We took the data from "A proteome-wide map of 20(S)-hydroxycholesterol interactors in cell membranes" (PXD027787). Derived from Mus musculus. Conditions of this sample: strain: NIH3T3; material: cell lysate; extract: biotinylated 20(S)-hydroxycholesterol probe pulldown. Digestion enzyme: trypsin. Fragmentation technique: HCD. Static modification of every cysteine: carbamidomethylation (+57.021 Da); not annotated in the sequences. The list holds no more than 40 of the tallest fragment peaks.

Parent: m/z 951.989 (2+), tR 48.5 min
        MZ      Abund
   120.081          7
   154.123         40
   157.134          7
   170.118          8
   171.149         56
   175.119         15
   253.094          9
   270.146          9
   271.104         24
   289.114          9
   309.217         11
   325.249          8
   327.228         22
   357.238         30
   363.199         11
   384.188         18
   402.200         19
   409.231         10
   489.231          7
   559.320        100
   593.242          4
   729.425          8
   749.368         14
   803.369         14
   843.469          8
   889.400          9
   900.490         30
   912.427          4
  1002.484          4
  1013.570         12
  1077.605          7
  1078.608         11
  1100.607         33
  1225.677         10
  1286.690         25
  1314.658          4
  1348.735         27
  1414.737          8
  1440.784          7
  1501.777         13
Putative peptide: (carb)-GSTLSQWSLGNGIPVTSR (prob. 85%)
PTMs: carbamylation on the N-terminus
Monoisotopic mass: 1901.9595 Da
Explained intensity: 53%
Backbone bonds with an ion: 12 of 17
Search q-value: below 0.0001
Neutral mass: 1901.963 Da
Residues whose order the peaks leave open: G1-T3, G12-I13, P14-V15, T16-S17
Explained peaks: 175.119 y1, 271.104 b3-18, 289.114 b3, 363.199 y3, 384.188 b4-18, 402.200 b4, 489.231 b5, 559.320 y5, 729.425 y7, 803.369 b7, 843.469 y8, 900.490 y9, 1013.570 y10, 1100.607 y11, 1286.690 y12, 1414.737 y13, 1501.777 y14